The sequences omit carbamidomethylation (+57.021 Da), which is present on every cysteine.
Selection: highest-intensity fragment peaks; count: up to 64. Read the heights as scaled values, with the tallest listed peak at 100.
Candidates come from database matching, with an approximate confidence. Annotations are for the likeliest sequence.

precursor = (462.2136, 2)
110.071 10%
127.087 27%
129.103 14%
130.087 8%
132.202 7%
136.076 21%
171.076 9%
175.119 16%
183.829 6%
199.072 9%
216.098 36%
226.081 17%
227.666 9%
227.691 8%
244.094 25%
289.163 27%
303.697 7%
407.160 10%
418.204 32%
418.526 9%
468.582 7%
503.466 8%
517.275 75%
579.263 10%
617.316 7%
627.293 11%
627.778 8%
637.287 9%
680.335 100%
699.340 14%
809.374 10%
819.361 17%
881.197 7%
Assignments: y1+ = 175.119, y2+ = 289.163, y3+ = 418.204, y4+ = 517.275, y5+ = 680.335, y6+ = 809.374, b2+ = 244.094, b3+ = 407.160, b2-H2O+ = 226.081, a2+ = 216.098, imm. Y = 136.076
Suggested sequence: NEYVENR, almost certain
Molecular formula: C38H58N12O15
Calculated mass: 922.4145 Da
Precursor mass error: -2.0 ppm
Share of listed intensity explained: 63%
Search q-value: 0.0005
Protein's organism: Homo sapiens
Neutral mass: 922.413 Da
Order not fixed by the main ion series: none

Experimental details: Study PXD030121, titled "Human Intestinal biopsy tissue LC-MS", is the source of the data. The sample comes from Homo sapiens. Experimental condition: material: colon biopsy tissue; clinical group: severe ulcerative colitis; treatment: none (no infliximab history). Digestion: trypsin. Tandem mass spectra were obtained on Orbitrap Exploris 480 by means of HCD fragmentation.